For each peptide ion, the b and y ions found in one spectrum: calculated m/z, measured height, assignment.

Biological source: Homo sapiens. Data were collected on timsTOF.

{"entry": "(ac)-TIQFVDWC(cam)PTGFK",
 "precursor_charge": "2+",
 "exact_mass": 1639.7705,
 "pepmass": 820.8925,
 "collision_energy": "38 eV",
 "msms": [[257.150,22,"b2"],[351.203,33,"y3"],[385.208,100,"b3"],[452.250,24,"y4"],[532.277,43,"b4"],[549.303,51,"y5"],[631.345,22,"b5"],[709.334,29,"y6"],[746.372,52,"b6"],[895.413,25,"y7"],[932.451,16,"b7"],[1010.440,55,"y8"],[1092.482,9,"b8"],[1109.508,28,"y9"],[1256.577,33,"y10"],[1290.582,20,"b10"],[1384.635,34,"y11"]]}

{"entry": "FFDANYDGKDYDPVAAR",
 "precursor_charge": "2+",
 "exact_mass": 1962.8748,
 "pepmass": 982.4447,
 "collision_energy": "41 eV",
 "msms": [[410.171,27,"b3"],[481.208,24,"b4"],[513.314,70,"y5"],[595.251,100,"b5"],[628.341,48,"y6"],[758.314,50,"b6"],[873.341,30,"b7"],[906.432,47,"y8"],[1034.526,28,"y9"],[1058.458,48,"b9"],[1091.548,29,"y10"],[1206.575,54,"y11"],[1369.638,30,"y12"],[1451.575,21,"b12"],[1483.681,23,"y13"]]}

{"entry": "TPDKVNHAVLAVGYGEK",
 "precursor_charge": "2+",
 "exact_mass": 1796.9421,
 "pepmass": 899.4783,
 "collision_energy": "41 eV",
 "msms": [[442.230,32,"b4"],[541.298,93,"b5"],[553.262,61,"y5"],[655.341,35,"b6"],[723.367,32,"y7"],[792.400,44,"b7"],[1006.557,48,"y10"],[1143.616,100,"y11"]]}

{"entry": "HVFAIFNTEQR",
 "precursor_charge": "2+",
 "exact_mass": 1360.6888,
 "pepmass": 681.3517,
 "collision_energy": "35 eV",
 "msms": [[237.135,41,"b2"],[303.178,7,"y2"],[384.203,43,"b3"],[432.220,14,"y3"],[455.240,60,"b4"],[533.268,4,"y4"],[568.324,15,"b5"],[647.311,34,"y5"],[715.393,11,"b6"],[794.379,62,"y6"],[829.436,5,"b7"],[907.463,39,"y7"],[930.483,17,"b8"],[978.500,44,"y8"],[1059.526,5,"b9"],[1125.569,100,"y9"],[1187.584,5,"b10"],[1224.637,19,"y10"]]}

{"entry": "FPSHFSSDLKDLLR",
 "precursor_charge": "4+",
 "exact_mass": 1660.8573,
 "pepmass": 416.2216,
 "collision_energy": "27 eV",
 "msms": [[288.203,26,"y2"],[379.250,71,"y6 2+"],[401.287,100,"y3"],[436.764,88,"y7 2+"],[516.314,48,"y4"],[523.796,100,"y9 2+"],[597.330,70,"y10 2+"],[616.288,65,"b5"],[644.409,98,"y5"],[665.859,59,"y11 2+"],[709.375,65,"y12 2+"],[757.493,26,"y6"],[1046.584,27,"y9"],[1193.652,38,"y10"]]}

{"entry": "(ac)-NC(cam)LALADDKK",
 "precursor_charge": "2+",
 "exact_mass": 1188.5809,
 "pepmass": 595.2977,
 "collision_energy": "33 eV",
 "msms": [[275.208,63,"y2"],[317.091,38,"b2"],[390.235,23,"y3"],[430.175,51,"b3"],[501.213,41,"b4"],[505.262,33,"y4"],[576.299,49,"y5"],[614.297,32,"b5"],[685.334,47,"b6"],[689.383,95,"y6"],[760.420,100,"y7"],[873.504,99,"y8"],[915.388,32,"b8"],[1033.535,42,"y9"]]}